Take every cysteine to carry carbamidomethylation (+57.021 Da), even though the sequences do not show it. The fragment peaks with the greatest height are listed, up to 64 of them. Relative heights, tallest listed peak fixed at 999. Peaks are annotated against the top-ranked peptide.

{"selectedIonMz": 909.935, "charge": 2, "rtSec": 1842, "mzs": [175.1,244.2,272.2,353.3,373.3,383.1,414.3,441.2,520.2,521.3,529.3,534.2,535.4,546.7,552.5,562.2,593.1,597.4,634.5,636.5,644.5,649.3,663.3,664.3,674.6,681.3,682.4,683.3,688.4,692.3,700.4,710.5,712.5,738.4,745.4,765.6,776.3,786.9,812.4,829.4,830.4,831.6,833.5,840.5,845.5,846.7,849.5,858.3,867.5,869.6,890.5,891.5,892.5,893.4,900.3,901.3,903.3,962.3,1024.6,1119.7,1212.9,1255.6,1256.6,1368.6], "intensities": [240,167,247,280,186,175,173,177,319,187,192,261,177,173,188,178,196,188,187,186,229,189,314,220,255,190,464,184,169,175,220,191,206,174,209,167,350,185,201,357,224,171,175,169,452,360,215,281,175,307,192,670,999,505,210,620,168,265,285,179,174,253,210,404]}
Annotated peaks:
710.5 → y7
1119.7 → y10 +YVF
414.3 → b4
529.3 → b5 +D
700.4 → b7 +NG
962.3 → b9 +YV
663.3 → b13^2
692.3 → y7-H2O
682.4 → b7-H2O
845.5 → b8-H2O or y16^2
901.3 → precursor-H2O^2
Peptide: KGDLDNGYVFSGANAYK
Match confidence: 90%
Not ruled out: none close
Molecular formula: C81H119N21O27; Theoretical neutral mass: 1817.8584 Da; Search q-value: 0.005; Residues whose order the peaks leave open: K1-L4, N6-G7, Y8-V9, S11-A13, N14-K17

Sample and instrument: Conditions of this sample: organism: enrichment culture (Acetobacterium wieringae and Comamonas sp.); material: cells; medium: H2/bicarbonate minimal medium; treatment: isoprene; time: 10 days. Proteolysis was carried out with trypsin. Fragmentation by HCD; spectra measured on Orbitrap Fusion Lumos. Fragment masses are of low resolution, good to about 0.5 m/z.